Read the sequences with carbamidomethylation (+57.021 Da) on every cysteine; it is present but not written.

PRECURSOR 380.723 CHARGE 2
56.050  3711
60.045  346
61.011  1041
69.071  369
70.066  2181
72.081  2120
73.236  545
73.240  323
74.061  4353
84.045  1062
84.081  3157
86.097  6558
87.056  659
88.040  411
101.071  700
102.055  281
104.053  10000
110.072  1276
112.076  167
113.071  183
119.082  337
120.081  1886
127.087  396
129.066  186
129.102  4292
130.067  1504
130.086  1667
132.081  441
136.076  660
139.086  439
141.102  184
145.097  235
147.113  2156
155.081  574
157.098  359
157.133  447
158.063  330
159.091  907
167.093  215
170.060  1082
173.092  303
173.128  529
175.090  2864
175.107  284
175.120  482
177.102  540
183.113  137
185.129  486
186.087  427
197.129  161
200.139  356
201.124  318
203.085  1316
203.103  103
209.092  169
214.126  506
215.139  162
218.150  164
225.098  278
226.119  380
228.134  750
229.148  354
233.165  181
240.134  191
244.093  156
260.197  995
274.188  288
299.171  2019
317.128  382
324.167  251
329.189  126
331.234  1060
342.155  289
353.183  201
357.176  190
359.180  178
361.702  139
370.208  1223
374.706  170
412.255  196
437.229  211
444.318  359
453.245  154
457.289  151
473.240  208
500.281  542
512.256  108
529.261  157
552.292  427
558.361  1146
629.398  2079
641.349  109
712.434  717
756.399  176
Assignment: MANIAIK
Match probability: 0.55
Alternatives: MANALLK (0.45)
Another sequence also explains some of the peaks.
Measured neutral mass: 759.431 Da
Identified fragments, assuming the first: {"Imm-K-NH3": 84.081, "Imm-L/I": 86.097, "Imm-N": 87.056, "Imm-M": 104.053, "y_1-H2O": 129.102, "y_1-NH3": 130.086, "y_1": 147.113, "a_2": 175.090, "b_2": 203.085, "y_2": 260.197, "internal ANI": 299.171, "b_3": 317.128, "y_3": 331.234, "internal ANIA": 370.208, "internal NIAI": 412.255, "y_4": 444.318, "y_5": 558.361, "y_6": 629.398}

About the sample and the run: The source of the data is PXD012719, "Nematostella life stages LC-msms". The sample analysed here came from Nematostella vectensis. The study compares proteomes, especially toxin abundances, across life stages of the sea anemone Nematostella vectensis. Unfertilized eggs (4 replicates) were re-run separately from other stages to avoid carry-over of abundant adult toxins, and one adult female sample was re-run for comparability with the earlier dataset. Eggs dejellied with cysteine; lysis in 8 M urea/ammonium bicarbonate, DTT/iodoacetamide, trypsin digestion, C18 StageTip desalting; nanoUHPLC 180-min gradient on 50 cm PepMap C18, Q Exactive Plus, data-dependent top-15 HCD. Proteins were proteolysed with trypsin. Where isotope peaks gave a fragment's charge, it was converted to its singly charged m/z.